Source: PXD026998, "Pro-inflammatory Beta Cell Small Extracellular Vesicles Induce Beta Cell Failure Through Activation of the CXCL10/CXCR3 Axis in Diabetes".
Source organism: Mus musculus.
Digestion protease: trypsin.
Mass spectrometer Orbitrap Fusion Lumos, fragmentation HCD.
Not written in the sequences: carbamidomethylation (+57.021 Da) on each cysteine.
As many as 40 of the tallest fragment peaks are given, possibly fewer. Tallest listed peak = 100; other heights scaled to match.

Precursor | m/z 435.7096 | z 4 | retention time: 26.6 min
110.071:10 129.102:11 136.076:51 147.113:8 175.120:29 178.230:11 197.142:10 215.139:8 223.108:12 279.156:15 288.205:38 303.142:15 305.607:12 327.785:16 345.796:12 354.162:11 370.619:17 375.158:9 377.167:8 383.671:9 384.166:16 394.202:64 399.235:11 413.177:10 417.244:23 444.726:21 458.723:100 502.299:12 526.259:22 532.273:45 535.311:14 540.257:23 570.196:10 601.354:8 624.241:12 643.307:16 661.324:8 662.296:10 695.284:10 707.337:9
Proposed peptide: LRQHHDEYEDEIR (confidence 0.99)
Mass error: +4.0 ppm | Bonds covered: 8 of 12 | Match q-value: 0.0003
Annotation:
458.72,b7 2+
394.20,b6 2+
136.08,immonium Y
532.27,y4
288.21,y2
175.12,y1
417.24,y3
540.26,b8 2+
643.31,y5-H2O
535.31,b4
399.24,y3-H2O
662.30,b10 2+
110.07,immonium H
661.32,y5